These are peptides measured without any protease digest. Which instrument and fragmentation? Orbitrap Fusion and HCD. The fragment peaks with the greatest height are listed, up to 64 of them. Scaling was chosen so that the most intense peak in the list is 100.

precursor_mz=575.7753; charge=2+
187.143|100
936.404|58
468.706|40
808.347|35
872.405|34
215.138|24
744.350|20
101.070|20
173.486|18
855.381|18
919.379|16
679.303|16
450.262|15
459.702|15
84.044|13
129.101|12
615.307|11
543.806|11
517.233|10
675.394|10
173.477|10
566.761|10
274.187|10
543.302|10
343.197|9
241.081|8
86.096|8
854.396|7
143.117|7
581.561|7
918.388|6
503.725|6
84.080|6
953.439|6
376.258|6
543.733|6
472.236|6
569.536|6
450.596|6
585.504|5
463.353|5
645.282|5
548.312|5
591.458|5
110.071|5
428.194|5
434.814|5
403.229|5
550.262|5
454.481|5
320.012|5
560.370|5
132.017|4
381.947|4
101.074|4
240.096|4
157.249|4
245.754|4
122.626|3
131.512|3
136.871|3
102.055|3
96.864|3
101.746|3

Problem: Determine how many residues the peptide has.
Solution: Its length is 9 residues.

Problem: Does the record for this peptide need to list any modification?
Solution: Yes, record oxidation on M6.

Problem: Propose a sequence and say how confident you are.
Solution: TLQEEM[Oxidation]ERV
Match confidence: almost certain

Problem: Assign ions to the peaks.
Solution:
84.044: imm(E-H2O)
86.096: imm(L/I)
101.070: imm(Q)
102.055: imm(E)
187.143: a2
215.138: b2
274.187: y2
343.197: b3
403.229: y3
459.702: y7-H2O 2+
468.706: y7 2+
472.236: b4
517.233: b8 2+
550.262: y4
566.761: parent-H2O 2+
615.307: y5-CH4SO
679.303: y5
744.350: y6-CH4SO
808.347: y6
872.405: y7-CH4SO
918.388: y7-H2O
919.379: y7-NH3
936.404: y7

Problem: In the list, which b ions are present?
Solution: b2, b3, b4 and b8.

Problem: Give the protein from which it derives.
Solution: Protein RUFY3 (RUFY3, Q7L099), residues 308 to 316.

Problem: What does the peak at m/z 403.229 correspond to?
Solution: The peak at m/z 403.229 is assigned to y3, which represents the last 3 residues (ERV), charge 1+.